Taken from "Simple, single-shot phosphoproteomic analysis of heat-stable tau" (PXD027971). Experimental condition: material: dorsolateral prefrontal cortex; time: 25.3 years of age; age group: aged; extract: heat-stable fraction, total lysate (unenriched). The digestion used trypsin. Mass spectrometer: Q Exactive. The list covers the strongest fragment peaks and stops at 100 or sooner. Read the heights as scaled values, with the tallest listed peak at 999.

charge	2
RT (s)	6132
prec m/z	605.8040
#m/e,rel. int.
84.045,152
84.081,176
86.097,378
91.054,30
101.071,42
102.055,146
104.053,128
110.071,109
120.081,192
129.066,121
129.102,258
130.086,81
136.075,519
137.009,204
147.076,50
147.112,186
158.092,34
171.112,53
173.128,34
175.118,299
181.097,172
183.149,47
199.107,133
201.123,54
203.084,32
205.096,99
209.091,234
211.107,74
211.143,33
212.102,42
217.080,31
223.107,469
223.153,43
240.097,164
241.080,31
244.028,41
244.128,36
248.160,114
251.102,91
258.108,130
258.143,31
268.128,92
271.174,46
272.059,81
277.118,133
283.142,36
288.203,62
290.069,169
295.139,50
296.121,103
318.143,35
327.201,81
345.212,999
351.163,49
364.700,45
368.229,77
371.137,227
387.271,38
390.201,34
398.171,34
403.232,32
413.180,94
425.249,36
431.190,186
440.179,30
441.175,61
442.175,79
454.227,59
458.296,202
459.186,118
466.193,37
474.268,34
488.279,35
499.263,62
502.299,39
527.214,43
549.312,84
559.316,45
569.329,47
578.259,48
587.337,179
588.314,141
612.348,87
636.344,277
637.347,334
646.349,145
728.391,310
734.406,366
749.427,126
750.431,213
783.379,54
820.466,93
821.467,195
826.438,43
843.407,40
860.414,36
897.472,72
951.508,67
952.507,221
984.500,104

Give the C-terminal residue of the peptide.
Lysine, written K.

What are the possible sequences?
- EPSYFEIPTK | 99%

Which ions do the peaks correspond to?
147.11: y1, 248.16: y2, 345.21: y3, 458.30: y4, 587.34: y5, 734.41: y6, 897.47: y7, 984.50: y8, 129.10: y1-H2O, 130.09: y1-NH3, 327.20: y3-H2O, 569.33: y5-H2O, 209.09: b2-H2O, 296.12: b3-H2O, 459.19: b4-H2O, 102.06: a1, 199.11: a2, 390.20: internal FEI, 398.17: internal SYF, 440.18: internal YFE, 527.21: internal SYFE, 84.05: immonium E-H2O, 84.08: immonium K-NH3, 86.10: immonium L/I, 120.08: immonium F, 136.08: immonium Y
Likely interfering peptide: EQMAISGGFIR (2+), giving 175.12: y1, 258.11: b2, 288.20: y2, 549.31: y5, 636.34: y6, 749.43: y7, 820.47: y8, 951.51: y9